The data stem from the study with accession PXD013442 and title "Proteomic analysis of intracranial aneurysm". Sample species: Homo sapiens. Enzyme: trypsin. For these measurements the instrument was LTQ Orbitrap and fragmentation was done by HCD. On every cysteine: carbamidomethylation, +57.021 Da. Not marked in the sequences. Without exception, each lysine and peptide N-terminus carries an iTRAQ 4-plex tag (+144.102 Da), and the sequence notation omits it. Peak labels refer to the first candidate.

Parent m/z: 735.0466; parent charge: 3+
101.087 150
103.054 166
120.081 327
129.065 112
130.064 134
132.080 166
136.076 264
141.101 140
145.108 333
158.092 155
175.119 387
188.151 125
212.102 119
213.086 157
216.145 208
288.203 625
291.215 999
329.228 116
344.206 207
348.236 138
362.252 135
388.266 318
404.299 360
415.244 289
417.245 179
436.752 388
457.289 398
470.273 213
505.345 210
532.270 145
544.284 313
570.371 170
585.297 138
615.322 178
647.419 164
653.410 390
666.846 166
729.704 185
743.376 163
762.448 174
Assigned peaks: y1 175.119; y2 288.203; y3 417.245; y4 532.270; y7^2+ 436.752; y11^2+ 666.846; b1 216.145; b2 344.206; b3 415.244; b4 544.284; b5 615.322; b6 743.376; y1-NH3 158.092; a1 188.151; immonium F 120.081; cleaved tag 145.108
Best hit: AQAEAQQPTFDALRDELR
ID confidence: secure
Mods: only the fixed ones | Error: +1.3 ppm | Intensity explained: 43% | Measured neutral mass: 2202.118 Da